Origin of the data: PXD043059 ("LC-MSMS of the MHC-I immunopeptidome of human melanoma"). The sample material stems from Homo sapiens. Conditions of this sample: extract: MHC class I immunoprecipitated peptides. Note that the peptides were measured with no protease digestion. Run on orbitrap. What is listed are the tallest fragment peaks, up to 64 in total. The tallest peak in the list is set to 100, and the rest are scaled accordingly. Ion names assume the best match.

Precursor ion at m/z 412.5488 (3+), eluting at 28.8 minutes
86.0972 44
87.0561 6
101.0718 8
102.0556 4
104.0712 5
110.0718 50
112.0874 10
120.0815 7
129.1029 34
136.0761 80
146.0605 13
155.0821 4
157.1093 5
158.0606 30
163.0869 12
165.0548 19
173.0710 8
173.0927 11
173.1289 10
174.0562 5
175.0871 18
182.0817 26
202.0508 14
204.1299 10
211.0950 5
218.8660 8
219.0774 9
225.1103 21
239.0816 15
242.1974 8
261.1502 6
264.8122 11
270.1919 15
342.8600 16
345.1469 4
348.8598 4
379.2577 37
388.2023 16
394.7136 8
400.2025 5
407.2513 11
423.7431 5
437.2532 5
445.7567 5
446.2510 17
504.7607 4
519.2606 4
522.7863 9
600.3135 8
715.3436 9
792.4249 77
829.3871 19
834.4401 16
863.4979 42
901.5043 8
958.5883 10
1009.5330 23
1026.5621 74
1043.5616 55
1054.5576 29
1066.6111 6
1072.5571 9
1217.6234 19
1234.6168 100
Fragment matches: 86.0972 L/I immonium; 87.0561 N immonium; 110.0718 H immonium; 112.0874 R-NH3 immonium; 136.0761 Y immonium; 182.0817 y1; 204.1299 b3 2+; 242.1974 a2; 261.1502 b4 2+; 270.1919 b2; 345.1469 y2; 379.2577 a3; 388.2023 b6-NH3 2+; 407.2513 b3; 446.2510 b7 2+; 600.3135 y4; 715.3436 y5; 792.4249 b6; 829.3871 y6; 1026.5621 a8; 1054.5576 b8
Proposed peptide: RLHNDRVYY - 99%
Modifications: none
Elemental formula: C55H82N18O15
Mass error: +3.1 ppm
Bond coverage: 7 of 8
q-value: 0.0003
Taxon: Homo sapiens
Stretches of unproven order: R1-L2